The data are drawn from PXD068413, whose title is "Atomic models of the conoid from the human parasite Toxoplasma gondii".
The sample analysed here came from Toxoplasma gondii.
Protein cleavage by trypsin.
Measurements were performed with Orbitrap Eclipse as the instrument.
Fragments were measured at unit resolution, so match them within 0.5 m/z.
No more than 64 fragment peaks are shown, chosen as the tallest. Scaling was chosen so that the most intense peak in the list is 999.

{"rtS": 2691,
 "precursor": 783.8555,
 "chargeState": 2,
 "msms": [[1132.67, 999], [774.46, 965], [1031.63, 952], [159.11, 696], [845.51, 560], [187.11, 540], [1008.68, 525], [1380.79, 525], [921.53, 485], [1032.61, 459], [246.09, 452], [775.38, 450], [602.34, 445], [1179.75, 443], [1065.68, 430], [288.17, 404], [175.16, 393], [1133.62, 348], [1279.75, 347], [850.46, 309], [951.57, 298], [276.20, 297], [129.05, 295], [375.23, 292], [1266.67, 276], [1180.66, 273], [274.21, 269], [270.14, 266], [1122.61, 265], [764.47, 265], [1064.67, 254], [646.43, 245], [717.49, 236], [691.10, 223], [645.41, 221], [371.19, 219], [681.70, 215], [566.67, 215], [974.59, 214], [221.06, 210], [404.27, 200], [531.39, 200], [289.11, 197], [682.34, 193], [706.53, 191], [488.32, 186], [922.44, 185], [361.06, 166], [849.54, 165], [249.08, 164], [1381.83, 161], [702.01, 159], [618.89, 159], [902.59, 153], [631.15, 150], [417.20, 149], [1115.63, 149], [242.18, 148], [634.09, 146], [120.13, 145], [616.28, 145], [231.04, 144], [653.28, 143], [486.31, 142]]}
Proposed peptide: GETFTGEAENAVDAR
Certainty: 99%
Competing matches: none close
Mods: none
Theoretical neutral mass: 1565.6958 Da
Mass error: +0.4 ppm
Cleavages seen: 12 of 14
Taxon: Toxoplasma gondii
Assignments: 175.16: y1, 246.09: y2, 361.06: y3, 531.39: y5, 645.41: y6, 774.46: y7, 845.51: y8, 974.59: y9, 1031.63: y10, 1132.67: y11, 1279.75: y12, 1380.79: y13, 691.10: y13^2, 187.11: b2, 288.17: b3, 1115.63: y11-NH3, 270.14: b3-H2O, 417.20: b4-H2O, 159.11: a2, 120.13: Imm-F, 1032.61: y10 M+1, 1133.62: y11 M+1, 1381.83: y13 M+1